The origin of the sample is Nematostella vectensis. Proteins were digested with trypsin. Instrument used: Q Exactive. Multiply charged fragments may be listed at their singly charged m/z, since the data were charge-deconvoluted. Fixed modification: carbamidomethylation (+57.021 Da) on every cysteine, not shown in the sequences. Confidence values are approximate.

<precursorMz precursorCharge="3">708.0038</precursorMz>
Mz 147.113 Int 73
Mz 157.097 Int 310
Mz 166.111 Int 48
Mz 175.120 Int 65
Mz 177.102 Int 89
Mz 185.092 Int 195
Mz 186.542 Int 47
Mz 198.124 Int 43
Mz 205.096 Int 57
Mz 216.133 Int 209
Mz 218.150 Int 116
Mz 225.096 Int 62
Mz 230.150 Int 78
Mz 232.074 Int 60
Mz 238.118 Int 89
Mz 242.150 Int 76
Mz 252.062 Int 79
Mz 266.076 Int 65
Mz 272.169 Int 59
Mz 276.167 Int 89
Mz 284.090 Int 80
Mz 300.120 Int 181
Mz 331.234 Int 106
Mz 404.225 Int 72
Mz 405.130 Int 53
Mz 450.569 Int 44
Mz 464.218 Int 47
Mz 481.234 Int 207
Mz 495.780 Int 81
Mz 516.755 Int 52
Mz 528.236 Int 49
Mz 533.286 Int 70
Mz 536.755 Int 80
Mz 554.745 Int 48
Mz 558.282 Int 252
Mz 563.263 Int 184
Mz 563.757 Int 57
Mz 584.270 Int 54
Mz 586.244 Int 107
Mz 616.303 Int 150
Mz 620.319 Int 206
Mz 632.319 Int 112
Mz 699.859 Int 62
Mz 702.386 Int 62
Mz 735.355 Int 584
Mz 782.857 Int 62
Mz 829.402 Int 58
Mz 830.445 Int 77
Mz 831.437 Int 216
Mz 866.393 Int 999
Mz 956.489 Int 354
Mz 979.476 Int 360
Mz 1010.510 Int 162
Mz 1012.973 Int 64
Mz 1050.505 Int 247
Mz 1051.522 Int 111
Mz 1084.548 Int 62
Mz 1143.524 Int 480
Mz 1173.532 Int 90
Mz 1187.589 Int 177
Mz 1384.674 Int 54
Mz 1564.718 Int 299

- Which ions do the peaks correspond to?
  147.113 y1, 157.097 a2, 185.092 b2, 198.124 internal-SK-H2O, 216.133 internal-SK, 218.150 y2, 238.118 b3-H2O, 300.120 internal-PSD, 331.234 y3, 481.234 y9-H2O(2+), 516.755 y10-H2O(2+), 528.236 b11-NH3(2+), 533.286 y5, 536.755 b11(2+), 558.282 b6, 563.263 b12-H2O(2+), 563.757 b12-NH3(2+), 586.244 internal-PSDSQA, 620.319 y6, 735.355 y7, 782.857 y15(2+), 866.393 y8, 979.476 y9, 1012.973 y20(2+), 1050.505 y10, 1143.524 b12, 1564.718 y15

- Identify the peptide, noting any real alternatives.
  PSASSKPSDSQALMDSSDIAK
How sure: 99%

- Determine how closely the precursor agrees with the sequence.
  The calculated m/z equals 708.0038; accordingly, the error equals 0.0 ppm.

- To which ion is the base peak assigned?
  The m/z 866.393 peak is y8, meaning the last 8 residues (MDSSDIAK), charge 1+.